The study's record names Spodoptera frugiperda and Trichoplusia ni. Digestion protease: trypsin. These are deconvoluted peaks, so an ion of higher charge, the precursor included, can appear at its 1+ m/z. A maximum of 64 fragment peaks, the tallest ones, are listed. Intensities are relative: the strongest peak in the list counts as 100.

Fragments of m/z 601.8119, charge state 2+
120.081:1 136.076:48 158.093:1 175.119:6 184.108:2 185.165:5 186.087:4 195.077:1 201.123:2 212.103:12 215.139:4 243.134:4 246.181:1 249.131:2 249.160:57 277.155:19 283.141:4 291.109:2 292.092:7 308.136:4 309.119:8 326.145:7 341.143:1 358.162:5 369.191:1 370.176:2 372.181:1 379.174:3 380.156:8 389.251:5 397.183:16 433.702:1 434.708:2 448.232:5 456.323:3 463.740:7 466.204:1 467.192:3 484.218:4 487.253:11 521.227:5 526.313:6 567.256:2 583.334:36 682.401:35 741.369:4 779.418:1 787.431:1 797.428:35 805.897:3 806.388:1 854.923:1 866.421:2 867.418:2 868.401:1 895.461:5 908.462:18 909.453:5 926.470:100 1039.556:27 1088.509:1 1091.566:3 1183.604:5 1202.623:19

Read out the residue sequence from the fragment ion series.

A precursor at m/z 601.8119 with charge 2+ means a neutral mass of 1201.609 Da.

Start at 19.018 (water plus a proton) and follow the y series from the C-terminus:
y1 175.119: +156.101 = R
y3 389.251: +214.132 = a gap (could be L/I + T, in either order)
y4 526.313: +137.062 = H
y5 583.334: +57.021 = G
y6 682.401: +99.067 = V
y7 797.428: +115.027 = D
y8 926.470: +129.042 = E
y9 1039.556: +113.086 = L/I
MH+ minus the last y ion: 163.06 = Y

Reading the b ions from the N-terminus, with a proton (1.007) as the start:
b2 277.155: +276.148 = a gap (could be L/I + Y, in either order)
b4 521.227: +244.072 = a gap (could be D + E, or M(+15.99) + P, in either order)

Result: YLEDVGH<214.132>R, incomplete where a mass is shown. L stands for leucine or isoleucine, which have the same mass.

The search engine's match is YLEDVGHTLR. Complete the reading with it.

- TL: calculated 214.132, observed 214.132
Whole peptide: calculated 1201.609 Da, measured 1201.609.

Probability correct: 99%
Explained peaks: 136.076 immonium Y | 158.093 y1-NH3 | 175.119 y1 | 215.139 TL internal | 243.134 LE internal | 249.160 a2 | 277.155 b2 | 358.162 LED internal | 389.251 y3 | 463.740 y8(2+) | 521.227 b4 | 526.313 y4 | 583.334 y5 | 682.401 y6 | 779.418 y7-H2O | 797.428 y7 | 908.462 y8-H2O | 909.453 y8-NH3 | 926.470 y8 | 1039.556 y9 | 1202.623 precursor